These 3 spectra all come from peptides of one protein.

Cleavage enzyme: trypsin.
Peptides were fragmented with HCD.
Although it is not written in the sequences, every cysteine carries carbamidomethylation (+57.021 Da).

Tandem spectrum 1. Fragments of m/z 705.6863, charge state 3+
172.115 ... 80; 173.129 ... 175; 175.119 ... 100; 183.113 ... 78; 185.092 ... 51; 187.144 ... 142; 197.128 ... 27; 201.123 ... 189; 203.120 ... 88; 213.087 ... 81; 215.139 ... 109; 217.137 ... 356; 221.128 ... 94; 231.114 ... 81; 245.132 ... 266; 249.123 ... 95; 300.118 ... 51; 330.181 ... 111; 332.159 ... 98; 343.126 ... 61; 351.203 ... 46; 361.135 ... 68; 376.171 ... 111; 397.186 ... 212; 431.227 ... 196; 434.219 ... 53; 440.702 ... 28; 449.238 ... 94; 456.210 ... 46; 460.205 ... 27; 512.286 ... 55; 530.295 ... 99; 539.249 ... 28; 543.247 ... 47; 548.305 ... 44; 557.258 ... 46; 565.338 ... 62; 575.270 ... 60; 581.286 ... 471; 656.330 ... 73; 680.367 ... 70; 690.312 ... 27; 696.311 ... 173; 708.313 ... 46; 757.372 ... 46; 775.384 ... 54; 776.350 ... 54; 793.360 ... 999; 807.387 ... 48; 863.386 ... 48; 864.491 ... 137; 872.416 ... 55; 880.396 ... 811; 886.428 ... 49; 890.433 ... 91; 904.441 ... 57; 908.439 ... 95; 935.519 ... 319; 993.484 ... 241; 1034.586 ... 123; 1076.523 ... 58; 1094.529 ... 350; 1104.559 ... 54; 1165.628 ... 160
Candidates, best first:
1. VTFTVGSDTITLSPDFQMR (confidence 99%)
What each peak is: a2 = 173.13 | y1 = 175.12 | b2-H2O = 183.11 | internal SP = 185.09 | internal TI-CO = 187.14 | internal TI-H2O = 197.13 | b2 = 201.12 | internal PD = 213.09 | internal TI = 215.14 | internal TF-CO = 221.13 | internal TF-H2O = 231.11 | internal TF = 249.12 | internal SPD = 300.12 | b3-H2O = 330.18 | internal GSDT = 361.14 | y6 2+ = 397.19 | b4-H2O = 431.23 | y3 = 434.22 | y7 2+ = 440.70 | b4 = 449.24 | b5-H2O = 530.30 | b5 = 548.31 | y4 = 581.29 | y5 = 696.31 | y6 = 793.36 | b8 = 807.39 | y7 = 880.40 | b9 = 908.44 | y8 = 993.48 | y9-H2O = 1076.52 | y9 = 1094.53 | b11-H2O = 1104.56

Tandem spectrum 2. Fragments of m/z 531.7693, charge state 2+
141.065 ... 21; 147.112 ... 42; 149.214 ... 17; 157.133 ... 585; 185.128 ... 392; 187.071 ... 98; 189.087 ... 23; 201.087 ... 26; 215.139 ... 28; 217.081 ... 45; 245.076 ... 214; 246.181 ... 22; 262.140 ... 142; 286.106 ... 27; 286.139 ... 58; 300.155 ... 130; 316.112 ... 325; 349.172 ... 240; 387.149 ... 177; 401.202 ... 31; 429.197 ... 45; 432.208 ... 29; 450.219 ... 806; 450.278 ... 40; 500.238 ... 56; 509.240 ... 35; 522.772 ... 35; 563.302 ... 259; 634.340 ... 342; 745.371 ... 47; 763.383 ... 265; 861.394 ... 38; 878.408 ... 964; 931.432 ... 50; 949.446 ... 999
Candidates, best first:
1. IADEAITSDK (confidence 99%)
What each peak is: y1 = 147.11 | a2 = 157.13 | b2 = 185.13 | internal AD = 187.07 | internal TS = 189.09 | internal EA = 201.09 | internal IT = 215.14 | internal DE-CO = 217.08 | internal DE = 245.08 | y2 = 262.14 | b3 = 300.16 | internal ADE = 316.11 | y3 = 349.17 | internal ADEA = 387.15 | a4 = 401.20 | b4 = 429.20 | y4-H2O = 432.21 | y4 = 450.22 | b5 = 500.24 | y5 = 563.30 | y6 = 634.34 | y7-H2O = 745.37 | y7 = 763.38 | y8 = 878.41 | y9-H2O = 931.43 | y9 = 949.45

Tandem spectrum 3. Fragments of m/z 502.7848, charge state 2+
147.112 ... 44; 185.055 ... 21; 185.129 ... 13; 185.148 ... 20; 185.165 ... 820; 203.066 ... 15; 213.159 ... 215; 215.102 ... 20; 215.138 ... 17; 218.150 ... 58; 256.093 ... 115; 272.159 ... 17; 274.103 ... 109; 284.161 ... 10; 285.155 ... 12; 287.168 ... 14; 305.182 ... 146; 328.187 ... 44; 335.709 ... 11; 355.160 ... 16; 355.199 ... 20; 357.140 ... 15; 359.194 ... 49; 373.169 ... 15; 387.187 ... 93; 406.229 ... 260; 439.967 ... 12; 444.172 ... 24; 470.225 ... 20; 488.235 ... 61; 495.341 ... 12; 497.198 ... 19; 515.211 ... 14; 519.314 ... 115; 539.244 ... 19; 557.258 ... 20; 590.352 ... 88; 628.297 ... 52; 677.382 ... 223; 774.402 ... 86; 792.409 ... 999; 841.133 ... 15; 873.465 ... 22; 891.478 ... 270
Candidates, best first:
1. IVDSAITSAK (confidence 99%)
What each peak is: y1 = 147.11 | internal DS-H2O = 185.06 | internal AI = 185.13 | a2 = 185.17 | internal DS = 203.07 | b2 = 213.16 | internal VD = 215.10 | internal IT = 215.14 | y2 = 218.15 | internal DSA-H2O = 256.09 | internal SAI = 272.16 | internal DSA = 274.10 | y3-H2O = 287.17 | y3 = 305.18 | b3 = 328.19 | internal VDSA = 373.17 | internal DSAI = 387.19 | y4 = 406.23 | y5 = 519.31 | y6 = 590.35 | y7 = 677.38 | y8-H2O = 774.40 | y8 = 792.41 | y9-H2O = 873.47 | y9 = 891.48

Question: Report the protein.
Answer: Cell wall surface anchor family protein (B9G79_04875, A0A1Z3N669, Bdellovibrio bacteriovorus).

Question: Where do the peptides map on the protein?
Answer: VTFTVGSDTITLSPDFQMR (142-160), IADEAITSDK (302-311), IVDSAITSAK (342-351).

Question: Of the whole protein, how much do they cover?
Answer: They cover 6% of the protein, 39 of its 605 residues.